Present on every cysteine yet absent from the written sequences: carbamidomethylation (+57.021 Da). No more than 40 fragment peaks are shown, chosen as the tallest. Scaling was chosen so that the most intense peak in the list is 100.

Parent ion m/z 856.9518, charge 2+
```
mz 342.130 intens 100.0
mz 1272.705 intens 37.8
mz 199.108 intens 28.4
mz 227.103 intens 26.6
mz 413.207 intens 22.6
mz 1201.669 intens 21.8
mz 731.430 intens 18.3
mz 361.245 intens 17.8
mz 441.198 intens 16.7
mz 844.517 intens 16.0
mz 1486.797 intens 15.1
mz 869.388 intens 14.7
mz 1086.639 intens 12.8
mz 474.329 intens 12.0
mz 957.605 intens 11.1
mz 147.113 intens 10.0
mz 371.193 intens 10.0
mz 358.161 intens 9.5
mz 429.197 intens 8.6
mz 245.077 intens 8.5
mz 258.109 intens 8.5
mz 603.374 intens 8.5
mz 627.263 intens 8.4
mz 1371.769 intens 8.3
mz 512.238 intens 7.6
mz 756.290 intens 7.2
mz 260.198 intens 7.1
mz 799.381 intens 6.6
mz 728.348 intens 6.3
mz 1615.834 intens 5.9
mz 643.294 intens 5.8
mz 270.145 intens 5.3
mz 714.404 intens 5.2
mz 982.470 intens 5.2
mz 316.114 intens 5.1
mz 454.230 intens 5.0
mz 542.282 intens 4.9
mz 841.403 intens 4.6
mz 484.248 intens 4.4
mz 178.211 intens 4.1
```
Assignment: PEDVADELIQEITLK (0.99)
Modified residues: none | Calculated monoisotopic mass: 1711.8880 Da | Intensity explained: 86% | Backbone bonds with an ion: 14 of 14 | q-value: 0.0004 | Measured neutral mass: 1711.889 Da | Termini: one end was not made by the enzyme | Order taken from the database: none
Labelled peaks:
ion	m/z
y1	147.113
a2	199.108
b2	227.103
ED internal	245.077
QE internal	258.109
y2	260.198
ADE internal	316.114
b3	342.130
DEL internal	358.161
y3	361.245
IQE internal	371.193
ADEL internal	429.197
b4	441.198
y4	474.329
b5	512.238
y5	603.374
b6	627.263
y6-NH3	714.404
y6	731.430
y7	844.517
b8	869.388
y8	957.605
b9	982.470
y9	1086.639
y10	1201.669
y11	1272.705
y12	1371.769
y13	1486.797
y14	1615.834

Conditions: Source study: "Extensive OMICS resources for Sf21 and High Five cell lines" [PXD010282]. Organisms in this study: Spodoptera frugiperda and Trichoplusia ni. Recorded for this sample: strain: High Five; material: cells; extract: tryptic peptides, high pH reversed-phase prefractionated; method: MaxQuant Andromeda peak list, HCD FTMS. Digestion enzyme: trypsin. These are deconvoluted peaks, so an ion of higher charge, the precursor included, can appear at its 1+ m/z.